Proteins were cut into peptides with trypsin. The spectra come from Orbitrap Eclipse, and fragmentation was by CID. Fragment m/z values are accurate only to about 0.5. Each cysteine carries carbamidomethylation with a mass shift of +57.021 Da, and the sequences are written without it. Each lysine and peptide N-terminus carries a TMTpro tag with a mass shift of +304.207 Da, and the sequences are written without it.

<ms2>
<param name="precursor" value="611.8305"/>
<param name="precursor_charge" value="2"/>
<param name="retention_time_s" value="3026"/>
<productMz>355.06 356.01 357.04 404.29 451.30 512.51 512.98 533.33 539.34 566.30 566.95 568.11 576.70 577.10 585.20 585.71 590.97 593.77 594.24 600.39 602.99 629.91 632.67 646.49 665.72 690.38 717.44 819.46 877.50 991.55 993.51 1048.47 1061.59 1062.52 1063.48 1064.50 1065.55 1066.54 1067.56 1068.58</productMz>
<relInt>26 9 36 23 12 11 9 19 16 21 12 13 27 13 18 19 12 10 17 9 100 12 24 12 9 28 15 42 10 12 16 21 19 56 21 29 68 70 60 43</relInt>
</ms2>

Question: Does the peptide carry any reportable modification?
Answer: None to report.

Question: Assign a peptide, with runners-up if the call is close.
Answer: VELACGGGR
Match confidence: very strong
Other candidates: n/a

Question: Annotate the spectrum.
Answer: b1 (404.29) | b2 (533.33) | parent-H2O 2+ (602.99) | b3 (646.49) | y7 (690.38) | b4 (717.44) | y8 (819.46) | b5 (877.50) | b7 (991.55) | b8 (1048.47)

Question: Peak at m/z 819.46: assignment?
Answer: The signal at m/z 819.46 is annotated y8: the last 8 residues (ELACGGGR), charge 1+.

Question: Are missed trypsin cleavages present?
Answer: No site was missed.